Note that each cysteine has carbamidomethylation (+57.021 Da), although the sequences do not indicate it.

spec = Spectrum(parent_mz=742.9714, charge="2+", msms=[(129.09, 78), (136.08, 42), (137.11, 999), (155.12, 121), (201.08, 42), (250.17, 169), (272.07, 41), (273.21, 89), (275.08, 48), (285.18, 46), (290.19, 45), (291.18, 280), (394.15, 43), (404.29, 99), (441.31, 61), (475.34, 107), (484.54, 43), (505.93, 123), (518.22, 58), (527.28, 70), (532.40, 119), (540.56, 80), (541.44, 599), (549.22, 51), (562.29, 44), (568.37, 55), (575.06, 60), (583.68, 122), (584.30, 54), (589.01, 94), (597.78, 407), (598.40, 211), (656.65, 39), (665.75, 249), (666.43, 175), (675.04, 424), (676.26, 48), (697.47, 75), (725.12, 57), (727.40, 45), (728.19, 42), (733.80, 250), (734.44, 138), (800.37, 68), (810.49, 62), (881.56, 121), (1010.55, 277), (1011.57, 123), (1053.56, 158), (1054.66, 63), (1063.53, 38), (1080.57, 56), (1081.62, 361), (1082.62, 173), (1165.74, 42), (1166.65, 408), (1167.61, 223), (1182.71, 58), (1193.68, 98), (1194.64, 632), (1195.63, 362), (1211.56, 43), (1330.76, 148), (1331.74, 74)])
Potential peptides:
1) K[Label:13C(6)15N(2)]R[Label:13C(6)15N(4)]K[Label:13C(6)15N(2)]EELAEALK[Label:13C(6)15N(2)]K[Label:13C(6)15N(2)]	99%
Molecular formula: C33[13C]30H115N7[15N]12O19 | Calculated mass: 1483.9267 Da | Precursor error: +1.0 ppm | Intensity explained: 71% | Bonds covered: 10 of 11 | Stretches of unproven order: K3-E4
Matched peaks: {"137.11": "y1-18", "1194.64": "b10", "541.44": "b9^2", "675.04": "y11^2", "1166.65": "a10", "597.78": "b10^2", "1195.63": "b10 isotope", "1081.62": "b9", "291.18": "y2", "1010.55": "b8", "733.80": "parent-18^2", "1082.62": "b9 isotope", "1053.56": "a9", "1330.76": "b11", "1011.57": "b8 isotope", "505.93": "b8^2", "155.12": "y1", "881.56": "b7", "532.40": "b9-18^2", "475.34": "y4", "404.29": "y3", "273.21": "y2-18", "697.47": "b5", "810.49": "b6", "1182.71": "y10", "568.37": "b4", "275.08": "a2", "285.18": "b2-18", "1165.74": "y10-17", "1063.53": "b9-18"}

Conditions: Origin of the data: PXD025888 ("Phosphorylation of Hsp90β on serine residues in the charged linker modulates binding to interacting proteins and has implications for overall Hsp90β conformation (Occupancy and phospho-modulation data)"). Species sampled: Homo sapiens. Instrument of acquisition: Orbitrap Fusion. Low-resolution MS/MS; allow 0.5 m/z on fragment masses.